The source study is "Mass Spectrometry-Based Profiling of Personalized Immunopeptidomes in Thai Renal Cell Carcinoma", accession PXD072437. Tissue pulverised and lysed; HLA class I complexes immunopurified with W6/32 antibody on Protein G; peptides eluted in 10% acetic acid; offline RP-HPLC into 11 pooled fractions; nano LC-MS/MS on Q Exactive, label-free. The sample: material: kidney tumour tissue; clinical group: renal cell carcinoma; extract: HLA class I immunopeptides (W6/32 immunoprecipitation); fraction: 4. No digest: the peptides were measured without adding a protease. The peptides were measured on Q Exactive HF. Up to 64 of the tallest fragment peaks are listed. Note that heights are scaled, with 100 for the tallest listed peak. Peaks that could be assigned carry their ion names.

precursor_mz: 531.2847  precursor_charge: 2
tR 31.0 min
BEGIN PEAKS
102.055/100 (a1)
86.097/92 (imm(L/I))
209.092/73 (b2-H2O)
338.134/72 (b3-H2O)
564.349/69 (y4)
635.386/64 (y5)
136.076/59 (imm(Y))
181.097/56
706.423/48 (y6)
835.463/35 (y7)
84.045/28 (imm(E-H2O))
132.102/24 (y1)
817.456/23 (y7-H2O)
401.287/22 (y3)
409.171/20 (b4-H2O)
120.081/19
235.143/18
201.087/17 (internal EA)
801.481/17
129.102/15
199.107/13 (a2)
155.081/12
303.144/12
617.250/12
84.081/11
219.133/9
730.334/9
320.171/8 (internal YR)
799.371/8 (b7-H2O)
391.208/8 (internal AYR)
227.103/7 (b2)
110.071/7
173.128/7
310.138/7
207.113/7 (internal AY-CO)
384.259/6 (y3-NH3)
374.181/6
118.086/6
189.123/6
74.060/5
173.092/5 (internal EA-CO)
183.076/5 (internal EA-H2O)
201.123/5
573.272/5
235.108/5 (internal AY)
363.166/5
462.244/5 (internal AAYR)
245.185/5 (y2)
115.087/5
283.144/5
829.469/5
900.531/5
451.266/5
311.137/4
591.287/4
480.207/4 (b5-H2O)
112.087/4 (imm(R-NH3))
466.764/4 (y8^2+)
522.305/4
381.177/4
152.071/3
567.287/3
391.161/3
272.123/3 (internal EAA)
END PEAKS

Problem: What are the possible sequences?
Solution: EPEAAYRLI
Confidence in the match: secure, 99%

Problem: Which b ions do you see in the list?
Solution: b2.

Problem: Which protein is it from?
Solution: Chondroitin sulfate proteoglycan 4 (CSPG4, Q6UVK1), residues 1974 to 1982.

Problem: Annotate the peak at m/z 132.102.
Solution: That's y1 at m/z 132.102, in other words the last residue (I), charge 1+.

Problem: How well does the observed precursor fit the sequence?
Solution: Taking 531.2849 as the calculated m/z, the error equals -0.4 ppm.